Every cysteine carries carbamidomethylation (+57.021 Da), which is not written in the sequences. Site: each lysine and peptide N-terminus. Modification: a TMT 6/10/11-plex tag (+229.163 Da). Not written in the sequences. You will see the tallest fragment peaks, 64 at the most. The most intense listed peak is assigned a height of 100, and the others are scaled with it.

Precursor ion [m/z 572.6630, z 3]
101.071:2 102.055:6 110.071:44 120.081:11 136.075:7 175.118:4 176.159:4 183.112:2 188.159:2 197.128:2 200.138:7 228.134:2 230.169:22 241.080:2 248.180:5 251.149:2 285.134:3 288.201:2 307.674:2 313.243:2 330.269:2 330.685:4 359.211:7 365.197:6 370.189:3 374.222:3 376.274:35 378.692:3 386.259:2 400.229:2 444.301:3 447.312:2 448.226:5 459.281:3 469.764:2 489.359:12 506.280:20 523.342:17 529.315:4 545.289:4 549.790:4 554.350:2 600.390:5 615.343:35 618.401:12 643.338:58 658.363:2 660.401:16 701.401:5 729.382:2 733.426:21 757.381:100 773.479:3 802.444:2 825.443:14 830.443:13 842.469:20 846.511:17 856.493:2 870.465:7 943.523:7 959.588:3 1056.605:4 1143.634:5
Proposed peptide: EFHNILDEIK [firm]
Modifications: only the fixed ones
Elemental formula: C73[13C]8H128N16[15N]2O22
Theoretical neutral mass: 1714.9660 Da
Matched intensity: 73%
Backbone bonds with an ion: 9 of 9
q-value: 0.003
Species: Nematostella vectensis
Measured neutral mass: 1714.967 Da
Peak annotations:
mz,ion
376.274,y1
489.359,y2
618.401,y3
733.426,y4
846.511,y5
959.588,y6
359.211,b1
506.280,b2
643.338,b3
757.381,b4
870.465,b5
549.790,b7++
600.390,y3-H2O
1056.605,y7-NH3
370.189,b4-H2O++
615.343,a3
729.382,a4
842.469,a5
200.138,int(NI-CO)
228.134,int(NI)
285.134,int(FH)
102.055,imm(E)
110.071,imm(H)
120.081,imm(F)
230.169,whole tag

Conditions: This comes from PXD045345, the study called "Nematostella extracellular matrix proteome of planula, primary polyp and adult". The sample comes from Nematostella vectensis. Conditions of this sample: material: decellularized mesoglea (extracellular matrix). Protease: trypsin. Recorded on Q Exactive.